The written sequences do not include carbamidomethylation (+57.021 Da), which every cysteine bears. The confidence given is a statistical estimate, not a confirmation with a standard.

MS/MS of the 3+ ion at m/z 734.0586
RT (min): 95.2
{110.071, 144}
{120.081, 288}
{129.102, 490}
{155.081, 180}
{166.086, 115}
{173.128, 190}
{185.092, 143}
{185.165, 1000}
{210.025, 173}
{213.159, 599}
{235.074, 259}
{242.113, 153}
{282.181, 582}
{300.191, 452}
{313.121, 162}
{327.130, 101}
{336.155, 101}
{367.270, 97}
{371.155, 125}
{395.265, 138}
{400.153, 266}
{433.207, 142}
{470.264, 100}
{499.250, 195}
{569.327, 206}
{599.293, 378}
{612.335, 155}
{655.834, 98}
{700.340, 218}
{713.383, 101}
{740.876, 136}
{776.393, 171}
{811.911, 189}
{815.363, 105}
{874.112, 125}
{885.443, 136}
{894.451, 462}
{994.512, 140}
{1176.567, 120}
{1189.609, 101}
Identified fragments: {"y(1)": 166.086, "y(6)": 599.293, "y(7)": 700.340, "y(8)": 815.363, "y(11)": 1176.567, "y(17)²⁺": 894.451, "y(19)²⁺": 994.512, "b(2)": 213.159, "b(3)": 300.191, "y(17)-H2O²⁺": 885.443, "b(3)-H2O": 282.181, "b(4)-H2O": 395.265, "a(2)": 185.165, "int PG": 155.081, "int PS": 185.092, "int PSG": 242.113, "int PSGE": 371.155, "int PSGEK": 499.250, "int PSGEKI": 612.335, "imm. H": 110.071, "imm. F": 120.081}
Interpretation: LVSLPSGEKITFLDTPGHAAF
Match confidence: good, 90%
Competing matches: nothing close
Formula: C102H158N24O30; Precursor error: -1.6 ppm; Order not fixed by the main ion series: L1-V2, P5-I10, T11-L13, P16-A20

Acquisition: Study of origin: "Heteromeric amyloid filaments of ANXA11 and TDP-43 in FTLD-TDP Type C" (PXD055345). The specimen is from Homo sapiens. Sample details: material: prefrontal cortex, sarkosyl-insoluble filament extract; clinical group: FTLD-TDP type C; extract: sarkosyl-insoluble, chymotrypsin digest; fraction: 2. The peptides come from proteins digested with chymotrypsin. Mass spectrometer: Q Exactive Plus. Fragmentation method: HCD.